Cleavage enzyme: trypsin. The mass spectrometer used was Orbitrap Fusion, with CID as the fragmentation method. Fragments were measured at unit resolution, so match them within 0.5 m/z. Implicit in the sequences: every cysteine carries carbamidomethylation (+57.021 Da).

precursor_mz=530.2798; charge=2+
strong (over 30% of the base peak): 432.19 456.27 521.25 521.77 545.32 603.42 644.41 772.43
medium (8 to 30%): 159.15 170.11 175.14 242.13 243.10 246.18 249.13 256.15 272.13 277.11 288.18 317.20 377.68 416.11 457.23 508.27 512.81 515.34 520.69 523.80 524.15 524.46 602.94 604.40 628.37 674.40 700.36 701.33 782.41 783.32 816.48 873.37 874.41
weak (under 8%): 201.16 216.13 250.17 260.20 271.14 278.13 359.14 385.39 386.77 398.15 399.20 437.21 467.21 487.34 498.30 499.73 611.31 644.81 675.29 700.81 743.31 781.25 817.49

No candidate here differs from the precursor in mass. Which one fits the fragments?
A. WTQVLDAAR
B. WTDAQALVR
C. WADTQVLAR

A = WTQVLDAAR. Match counts for b and y ions: 16 for A, 6 for B and 6 for C.

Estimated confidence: almost certain
Explained peaks:
  175.14 y1+
  246.18 y2+
  317.20 y3+
  432.19 y4+
  545.32 y5+
  644.41 y6+
  772.43 y7+
  386.77 y7++
  873.37 y8+
  437.21 y8++
  288.18 b2+
  416.11 b3+
  515.34 b4+
  628.37 b5+
  743.31 b6+
  271.14 b2-NH3+
  398.15 b3-H2O+
  399.20 b3-NH3+
  498.30 b4-NH3+
  611.31 b5-NH3+
  260.20 a2+
  487.34 a4+
  521.77 parent-H2O++